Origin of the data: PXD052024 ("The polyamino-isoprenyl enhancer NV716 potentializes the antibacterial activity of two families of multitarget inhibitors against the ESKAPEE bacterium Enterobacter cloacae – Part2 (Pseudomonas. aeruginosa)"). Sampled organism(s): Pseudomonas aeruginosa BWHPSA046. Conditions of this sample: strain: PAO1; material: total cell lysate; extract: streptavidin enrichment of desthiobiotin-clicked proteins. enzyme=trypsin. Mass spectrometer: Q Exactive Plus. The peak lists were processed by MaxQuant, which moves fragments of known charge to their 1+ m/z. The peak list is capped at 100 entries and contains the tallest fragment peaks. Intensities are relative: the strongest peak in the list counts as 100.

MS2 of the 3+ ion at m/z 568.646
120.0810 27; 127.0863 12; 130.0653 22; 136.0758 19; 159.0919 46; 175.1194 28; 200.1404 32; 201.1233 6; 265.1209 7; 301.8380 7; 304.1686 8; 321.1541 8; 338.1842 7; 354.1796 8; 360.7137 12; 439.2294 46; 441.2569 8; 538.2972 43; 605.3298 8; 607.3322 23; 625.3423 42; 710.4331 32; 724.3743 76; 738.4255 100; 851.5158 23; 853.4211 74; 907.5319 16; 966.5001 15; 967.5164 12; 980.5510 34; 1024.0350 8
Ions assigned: y(1) = 175.12, y(2) = 338.18, y(3) = 439.23, y(4) = 538.30, y(5) = 724.37, y(6) = 853.42, y(7) = 966.50, b(4) = 441.26, b(6) = 625.34, b(7) = 738.43, b(8) = 851.52, b(9) = 980.55, y(2)-NH3 = 321.15, y(5)-NH3^2+ = 354.18, b(6)-H2O = 607.33, b(6)-H2O^2+ = 304.17, b(7)-H2O^2+ = 360.71, a(7) = 710.43, int. SL = 201.12, immonium Y = 136.08, immonium W = 159.09
Match: RNLGPSLIEWVTYR - 99%
Modifications: none
Share of listed intensity explained: 81%
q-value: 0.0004
Observed mass: 1702.916 Da
Order not shown by the fragments: R1-G4, P5-S6